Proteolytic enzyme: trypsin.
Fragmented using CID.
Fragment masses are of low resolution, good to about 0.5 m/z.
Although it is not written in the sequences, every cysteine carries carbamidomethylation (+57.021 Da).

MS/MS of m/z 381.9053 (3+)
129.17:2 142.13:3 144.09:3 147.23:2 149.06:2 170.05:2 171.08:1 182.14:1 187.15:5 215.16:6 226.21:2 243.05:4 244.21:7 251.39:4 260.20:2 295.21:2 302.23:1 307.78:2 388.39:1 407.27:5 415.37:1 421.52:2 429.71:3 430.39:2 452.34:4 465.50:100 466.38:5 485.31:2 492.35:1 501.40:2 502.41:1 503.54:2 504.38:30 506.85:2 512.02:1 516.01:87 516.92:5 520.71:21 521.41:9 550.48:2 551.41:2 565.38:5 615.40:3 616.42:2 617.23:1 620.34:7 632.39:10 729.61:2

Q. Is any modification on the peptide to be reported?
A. No modification to report.

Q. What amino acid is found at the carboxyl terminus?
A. Lysine (K).

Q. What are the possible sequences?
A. ITAEIDIIKK
Confidence: confident, 99%
Lower-ranked matches: none found

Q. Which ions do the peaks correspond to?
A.
* 187.15 = a2
* 215.16 = b2
* 251.39 = y4^2+
* 429.71 = y7^2+
* 465.50 = y8^2+
* 501.40 = y4
* 502.41 = y4 M+1
* 516.01 = y9^2+
* 729.61 = y6

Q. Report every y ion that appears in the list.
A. y4, y6, y7, y8 and y9.

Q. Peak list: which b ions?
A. b2.